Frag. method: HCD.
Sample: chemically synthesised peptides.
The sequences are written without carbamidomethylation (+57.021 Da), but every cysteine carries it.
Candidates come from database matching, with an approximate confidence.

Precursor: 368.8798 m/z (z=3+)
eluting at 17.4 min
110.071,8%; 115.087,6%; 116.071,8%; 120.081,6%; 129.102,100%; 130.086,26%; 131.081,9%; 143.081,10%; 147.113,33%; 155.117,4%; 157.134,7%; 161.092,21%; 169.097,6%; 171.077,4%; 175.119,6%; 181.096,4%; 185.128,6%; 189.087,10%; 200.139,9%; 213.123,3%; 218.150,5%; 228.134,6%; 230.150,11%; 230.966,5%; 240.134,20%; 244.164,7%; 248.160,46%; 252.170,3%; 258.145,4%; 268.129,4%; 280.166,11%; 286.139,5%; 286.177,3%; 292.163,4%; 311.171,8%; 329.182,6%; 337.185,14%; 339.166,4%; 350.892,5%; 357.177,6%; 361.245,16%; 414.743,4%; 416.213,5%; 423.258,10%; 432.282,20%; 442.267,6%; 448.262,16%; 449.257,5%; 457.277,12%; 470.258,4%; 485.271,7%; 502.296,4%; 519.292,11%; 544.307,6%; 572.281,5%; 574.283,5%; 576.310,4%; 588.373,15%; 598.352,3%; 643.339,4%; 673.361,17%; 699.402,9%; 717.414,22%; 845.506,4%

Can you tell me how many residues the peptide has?
It contains 11 residues.

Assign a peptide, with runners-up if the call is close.
TSAKEGVALTK
Confidence: confident, 99%
Other contenders: none

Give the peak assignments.
129.102  y1-18
248.160  y2
147.113  y1
130.086  y1-17
717.414  y7
161.092  a2
432.282  y4
240.134  internal KE-18
361.245  y3
588.373  y6
230.150  y2-18
189.087  b2
423.258  y8^2+
200.139  internal AK
699.402  y7-18
311.171  internal AKE-18
116.071  y2-17^2+
157.134  internal AL-28
357.177  internal EGVA
185.128  internal AL
228.134  internal GVA
329.182  internal AKE
286.139  internal EGV
574.283  b6
416.213  internal SAKE
845.506  y8
258.145  internal KE
502.296  y10^2+
171.077  b2-18
268.129  internal EGV-18
414.743  y8-17^2+
286.177  y6-17^2+

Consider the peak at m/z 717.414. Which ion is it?
What appears at m/z 717.414 is y7, namely the last 7 residues (EGVALTK), charge 1+.